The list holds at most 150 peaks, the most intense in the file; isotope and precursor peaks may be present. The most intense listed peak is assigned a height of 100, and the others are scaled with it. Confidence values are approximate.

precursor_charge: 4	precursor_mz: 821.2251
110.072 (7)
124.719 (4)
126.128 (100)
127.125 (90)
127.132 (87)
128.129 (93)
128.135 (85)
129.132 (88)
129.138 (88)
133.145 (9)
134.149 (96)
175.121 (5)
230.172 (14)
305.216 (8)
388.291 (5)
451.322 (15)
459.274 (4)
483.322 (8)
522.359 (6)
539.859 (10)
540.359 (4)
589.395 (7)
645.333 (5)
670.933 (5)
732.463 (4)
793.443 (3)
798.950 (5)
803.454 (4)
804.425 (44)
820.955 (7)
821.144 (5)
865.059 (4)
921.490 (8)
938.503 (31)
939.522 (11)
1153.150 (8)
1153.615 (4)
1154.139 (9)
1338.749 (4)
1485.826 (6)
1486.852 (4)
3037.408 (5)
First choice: [TMTpro]-K[TMTpro]EVIVYVDDNQK[TMTpro]PPVGEGLNR
Match confidence: probable, 90%
Also possible: none
Chemical formula: C128[13C]21H244N32[15N]6O43; Precursor error: +3.4 ppm; Protein: Nuclear pore complex protein Nup98-Nup96 (Nup98, Q6PFD9); Protein positions: 797-817; Measured neutral mass: 3280.871 Da; Order not shown by the fragments: K1-V3, V7-K12, P13-V15, G16-E17, G18-N20
Interpreted peaks: 126.128 reporter, 127.125 reporter, 127.132 reporter, 128.129 reporter, 128.135 reporter, 129.132 reporter, 129.138 reporter, 133.145 reporter, 134.149 reporter, 175.121 y_1+, 305.216 cleaved tag, 459.274 y_4+, 483.322 b_3++, 539.859 b_4++, 540.359 b_4++ iso1, 589.395 b_5++, 645.333 y_6+, 670.933 b_6++, 921.490 y_9-NH3+, 938.503 y_9+

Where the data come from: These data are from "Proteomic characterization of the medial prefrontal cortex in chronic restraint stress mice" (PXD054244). The material is from Mus musculus. The sample: material: medial prefrontal cortex. The proteins underwent trypsin digestion. MS used: Orbitrap Fusion Lumos.